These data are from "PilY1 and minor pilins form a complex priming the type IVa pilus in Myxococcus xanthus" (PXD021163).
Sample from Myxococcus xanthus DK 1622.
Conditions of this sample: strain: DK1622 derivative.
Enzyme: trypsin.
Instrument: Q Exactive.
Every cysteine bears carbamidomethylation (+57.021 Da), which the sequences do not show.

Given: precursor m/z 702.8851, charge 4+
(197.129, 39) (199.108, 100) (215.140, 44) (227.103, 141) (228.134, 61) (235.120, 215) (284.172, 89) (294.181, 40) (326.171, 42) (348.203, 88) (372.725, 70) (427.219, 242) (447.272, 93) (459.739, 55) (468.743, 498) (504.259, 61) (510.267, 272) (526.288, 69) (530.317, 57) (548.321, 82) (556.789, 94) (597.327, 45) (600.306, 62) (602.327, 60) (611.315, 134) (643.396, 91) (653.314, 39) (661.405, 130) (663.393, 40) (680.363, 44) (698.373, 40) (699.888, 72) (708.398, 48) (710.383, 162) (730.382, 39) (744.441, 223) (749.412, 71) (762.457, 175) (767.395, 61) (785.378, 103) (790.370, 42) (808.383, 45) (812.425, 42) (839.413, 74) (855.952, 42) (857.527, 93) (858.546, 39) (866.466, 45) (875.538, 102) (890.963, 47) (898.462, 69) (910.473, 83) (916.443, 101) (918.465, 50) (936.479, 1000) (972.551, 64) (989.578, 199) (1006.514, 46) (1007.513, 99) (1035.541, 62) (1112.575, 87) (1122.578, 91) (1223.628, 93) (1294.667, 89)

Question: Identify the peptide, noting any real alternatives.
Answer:
1. PHIVTLTLNPTIDVATSVPEVTPEHK (99%)

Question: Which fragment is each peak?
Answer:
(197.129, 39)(internal VP) (199.108, 100)(internal PT) (215.140, 44)(internal TL) (227.103, 141)(internal PE) (228.134, 61)(internal LN) (235.120, 215)(b2) (284.172, 89)(y2) (294.181, 40)(none) (326.171, 42)(internal VPE) (348.203, 88)(b3) (372.725, 70)(b7-H2O²⁺) (427.219, 242)(internal PTID) (447.272, 93)(b4) (459.739, 55)(y8-H2O²⁺) (468.743, 498)(y8²⁺) (504.259, 61)(none) (510.267, 272)(y4) (526.288, 69)(internal PTIDV) (530.317, 57)(none) (548.321, 82)(b5) (556.789, 94)(none) (597.327, 45)(internal PTIDVA) (600.306, 62)(none) (602.327, 60)(none) (611.315, 134)(y5) (643.396, 91)(b6-H2O) (653.314, 39)(internal PEVTPE) (661.405, 130)(b6) (663.393, 40)(none) (680.363, 44)(none) (698.373, 40)(none) (699.888, 72)(b13-NH3²⁺) (708.398, 48)(b13²⁺) (710.383, 162)(y6) (730.382, 39)(none) (744.441, 223)(b7-H2O) (749.412, 71)(b14-NH3²⁺) (762.457, 175)(b7) (767.395, 61)(none) (785.378, 103)(none) (790.370, 42)(none) (808.383, 45)(none) (812.425, 42)(none) (839.413, 74)(none) (855.952, 42)(none) (857.527, 93)(b8-H2O) (858.546, 39)(none) (866.466, 45)(none) (875.538, 102)(b8) (890.963, 47)(none) (898.462, 69)(none) (910.473, 83)(y17²⁺) (916.443, 101)(none) (918.465, 50)(y8-H2O) (936.479, 1000)(y8) (972.551, 64)(b9-NH3) (989.578, 199)(b9) (1006.514, 46)(none) (1007.513, 99)(none) (1035.541, 62)(y9) (1112.575, 87)(none) (1122.578, 91)(y10) (1223.628, 93)(y11) (1294.667, 89)(y12)

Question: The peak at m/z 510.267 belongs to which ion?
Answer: What appears at m/z 510.267 is y4, namely the last 4 residues (PEHK), charge 1+.